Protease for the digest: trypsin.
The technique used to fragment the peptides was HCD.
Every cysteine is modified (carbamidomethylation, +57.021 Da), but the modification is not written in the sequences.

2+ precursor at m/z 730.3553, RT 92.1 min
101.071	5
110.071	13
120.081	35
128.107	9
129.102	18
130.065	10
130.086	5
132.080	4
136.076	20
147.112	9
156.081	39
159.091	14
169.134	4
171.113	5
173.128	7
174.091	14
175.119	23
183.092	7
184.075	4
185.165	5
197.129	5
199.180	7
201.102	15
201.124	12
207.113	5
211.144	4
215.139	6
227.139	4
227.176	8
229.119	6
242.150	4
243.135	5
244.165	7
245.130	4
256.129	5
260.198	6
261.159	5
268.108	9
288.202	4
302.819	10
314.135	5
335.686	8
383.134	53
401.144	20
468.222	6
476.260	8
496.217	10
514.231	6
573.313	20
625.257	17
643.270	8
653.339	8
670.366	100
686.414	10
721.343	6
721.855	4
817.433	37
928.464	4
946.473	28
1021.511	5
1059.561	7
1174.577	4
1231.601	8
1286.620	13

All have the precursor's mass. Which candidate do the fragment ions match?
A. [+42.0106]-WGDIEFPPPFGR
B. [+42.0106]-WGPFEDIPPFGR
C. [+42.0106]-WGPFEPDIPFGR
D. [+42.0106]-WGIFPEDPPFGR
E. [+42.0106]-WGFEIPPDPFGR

[+42.0106]-WGDIEFPPPFGR, listed as A. b and y ions that find a matching peak: 13 for A, 5 for B, 4 for C, 5 for D and 4 for E.

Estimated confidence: very likely
Peak annotations: y1+ (175.119); y4+ (476.260); y5+ (573.313); y6+ (670.366); y6++ (335.686); y7+ (817.433); y8+ (946.473); y9+ (1059.561); y10+ (1174.577); y11+ (1231.601); b3+ (401.144); b4+ (514.231); b5+ (643.270); y6-NH3+ (653.339); y8-H2O+ (928.464); b2-H2O+ (268.108); b3-H2O+ (383.134); b4-H2O+ (496.217); b5-H2O+ (625.257); a1+ (201.102); p-H2O++ (721.343); internal-DI-CO (201.124); internal-IE-CO (215.139); internal-DI (229.119); internal-IE (243.135); internal-FP (245.130); Imm-F (120.081); Imm-W (159.091)